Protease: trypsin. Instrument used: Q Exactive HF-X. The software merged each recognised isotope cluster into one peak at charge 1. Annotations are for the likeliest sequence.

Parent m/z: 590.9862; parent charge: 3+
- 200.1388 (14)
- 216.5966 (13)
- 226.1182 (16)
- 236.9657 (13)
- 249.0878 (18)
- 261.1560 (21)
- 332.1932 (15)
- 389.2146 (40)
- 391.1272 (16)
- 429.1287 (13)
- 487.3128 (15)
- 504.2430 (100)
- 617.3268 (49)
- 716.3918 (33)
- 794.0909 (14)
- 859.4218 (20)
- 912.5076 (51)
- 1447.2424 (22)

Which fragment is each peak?
* 249.09 = a2
* 261.16 = y3
* 332.19 = y4
* 389.21 = y5
* 391.13 = b3
* 504.24 = y6
* 617.33 = y7
* 716.39 = y8
* 859.42 = b7
* 912.51 = y10

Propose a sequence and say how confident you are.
{"M[Oxidation]ENINKIPVVIN[Deamidated]GAGGK": "firm"}